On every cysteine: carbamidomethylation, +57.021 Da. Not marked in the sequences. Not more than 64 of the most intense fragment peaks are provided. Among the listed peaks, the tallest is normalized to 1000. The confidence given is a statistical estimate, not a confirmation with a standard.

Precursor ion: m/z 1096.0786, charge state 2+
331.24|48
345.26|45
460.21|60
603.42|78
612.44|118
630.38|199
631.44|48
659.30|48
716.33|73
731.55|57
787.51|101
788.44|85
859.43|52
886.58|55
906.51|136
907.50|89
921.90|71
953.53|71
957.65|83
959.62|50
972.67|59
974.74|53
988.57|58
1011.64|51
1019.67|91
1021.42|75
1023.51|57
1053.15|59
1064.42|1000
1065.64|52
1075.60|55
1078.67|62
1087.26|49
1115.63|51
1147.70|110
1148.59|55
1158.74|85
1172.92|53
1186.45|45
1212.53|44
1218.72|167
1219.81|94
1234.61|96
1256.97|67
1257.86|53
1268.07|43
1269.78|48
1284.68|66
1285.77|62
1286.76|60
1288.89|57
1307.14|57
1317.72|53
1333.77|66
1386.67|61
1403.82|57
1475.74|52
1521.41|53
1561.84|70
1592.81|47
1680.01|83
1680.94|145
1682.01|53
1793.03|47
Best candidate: VADFIELAEVM[Oxidation]VLDALDRR
Chance of being right: 99%
Molecular formula: C96H159N25O31S | Mass error: +3.3 ppm | Protein match: Succinate dehydrogenase (sdhA, A0A9X5LTU8) | Position in protein: 573-591 | Protein's organism: Cutibacterium granulosum | Observed mass: 2190.143 Da
Annotated peaks: 331.24 y2; 612.44 y5-H2O; 630.38 y5; 631.44 y5 isotope; 788.44 b7; 859.43 b8; 953.53 y16^2; 957.65 y8; 988.57 b9; 1087.26 precursor-H2O^2; 1234.61 b11; 1333.77 b12; 1386.67 y12-NH3; 1403.82 y12; 1561.84 b14

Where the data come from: The sample was sourced from Cutibacterium granulosum DSM 20700. Protease: trypsin. Measured on Orbitrap Fusion Lumos (CID). MS2 resolution: low (0.5 m/z tolerance).